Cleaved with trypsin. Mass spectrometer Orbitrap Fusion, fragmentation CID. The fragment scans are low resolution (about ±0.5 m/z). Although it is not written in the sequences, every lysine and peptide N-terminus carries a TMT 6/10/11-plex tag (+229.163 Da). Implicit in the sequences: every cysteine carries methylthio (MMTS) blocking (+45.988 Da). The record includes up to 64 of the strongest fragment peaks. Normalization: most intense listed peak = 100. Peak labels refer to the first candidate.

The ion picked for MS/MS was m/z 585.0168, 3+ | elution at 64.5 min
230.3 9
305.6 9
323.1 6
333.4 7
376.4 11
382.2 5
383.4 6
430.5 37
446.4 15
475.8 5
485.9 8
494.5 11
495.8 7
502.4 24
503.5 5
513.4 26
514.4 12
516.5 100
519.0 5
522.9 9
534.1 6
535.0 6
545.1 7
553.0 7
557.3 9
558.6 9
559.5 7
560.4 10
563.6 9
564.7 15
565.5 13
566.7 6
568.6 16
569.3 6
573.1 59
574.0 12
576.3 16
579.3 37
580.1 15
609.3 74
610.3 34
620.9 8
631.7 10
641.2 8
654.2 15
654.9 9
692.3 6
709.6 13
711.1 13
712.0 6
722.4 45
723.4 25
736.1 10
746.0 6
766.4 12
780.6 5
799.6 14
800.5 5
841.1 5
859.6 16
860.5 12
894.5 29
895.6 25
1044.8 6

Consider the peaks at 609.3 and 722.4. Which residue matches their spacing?
The gap amounts to 113.1; the matching residue is leucine or isoleucine (L/I) at residue mass 113.1.

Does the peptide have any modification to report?
Modifications to report: none.

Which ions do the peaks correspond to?
mz,ion
430.5,y7 2+
446.4,y4
494.5,y8 2+
513.4,b3
514.4,b3 M+1
516.5,b8 2+
522.9,y9 2+
573.1,b9 2+
579.3,precursor-H2O 3+
609.3,y5
610.3,y5 M+1
620.9,y11 2+
709.6,b5
711.1,b11 2+
722.4,y6
723.4,y6 M+1
766.4,b6
859.6,y7
894.5,b7

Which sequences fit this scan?
LGLPVGQHIYLSAR
Confidence in the match: 99%

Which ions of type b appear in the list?
b3, b5, b6, b7, b8, b9 and b11.

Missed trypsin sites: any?
None were missed.

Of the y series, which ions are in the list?
y4, y5, y6, y7, y8, y9 and y11.

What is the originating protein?
NADH-cytochrome b5 reductase 3 (CYB5R3, P00387), residues 71 to 84.